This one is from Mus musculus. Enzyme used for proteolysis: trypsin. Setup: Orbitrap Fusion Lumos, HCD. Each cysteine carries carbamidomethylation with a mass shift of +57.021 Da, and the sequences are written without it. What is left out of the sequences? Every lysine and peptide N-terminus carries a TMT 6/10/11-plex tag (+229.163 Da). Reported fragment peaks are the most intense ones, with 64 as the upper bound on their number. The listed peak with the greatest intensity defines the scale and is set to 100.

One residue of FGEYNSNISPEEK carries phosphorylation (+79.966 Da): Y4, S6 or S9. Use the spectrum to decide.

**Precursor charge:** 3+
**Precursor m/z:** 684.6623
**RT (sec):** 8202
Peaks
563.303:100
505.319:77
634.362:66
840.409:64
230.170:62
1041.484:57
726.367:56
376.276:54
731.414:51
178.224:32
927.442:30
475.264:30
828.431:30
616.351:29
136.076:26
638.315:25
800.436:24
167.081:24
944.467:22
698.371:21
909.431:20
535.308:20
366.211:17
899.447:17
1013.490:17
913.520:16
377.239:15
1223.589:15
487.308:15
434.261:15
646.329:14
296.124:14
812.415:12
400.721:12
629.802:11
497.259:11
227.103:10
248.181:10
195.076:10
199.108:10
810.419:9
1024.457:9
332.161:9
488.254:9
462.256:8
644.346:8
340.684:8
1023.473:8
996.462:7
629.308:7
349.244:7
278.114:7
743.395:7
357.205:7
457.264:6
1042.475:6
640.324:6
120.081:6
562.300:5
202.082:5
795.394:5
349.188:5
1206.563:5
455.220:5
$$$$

The site is S9, and the peptide is written FGEYNSNIS[+79.9663]PEEK. Modification at S9 explains b6 at 927.442 and b7 at 1041.484; modification at S6 does not. What is seen for b4 at 726.367, b5 at 840.409 and b7 at 1041.484 fits S9 and does not fit Y4.

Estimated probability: 99%
Peak assignments: imm F at 120.08, imm Y at 136.08, int. PE-CO at 199.11, int. NS at 202.08, int. PE at 227.10, tag ion at 230.17, int. YN at 278.11, a1 at 349.24, y4-H2O^2 at 357.21, y4^2 at 366.21, y1 at 376.28, b1 at 377.24, y5-H3PO4^2 at 400.72, b2 at 434.26, y6-H3PO4^2 at 457.26, y2-H2O at 487.31, y2 at 505.32, a3 at 535.31, b3 at 563.30, y3-H2O at 616.35, y3 at 634.36, a4 at 698.37, b4 at 726.37, y4 at 731.41, y5-H3PO4 at 800.44, a5 at 812.42, b5 at 840.41, a6 at 899.45, b6-H2O at 909.43, y6-H3PO4 at 913.52, b6 at 927.44, a7 at 1013.49, b7-H2O at 1023.47, b7-NH3 at 1024.46, b7 at 1041.48, b9-H3PO4 at 1223.59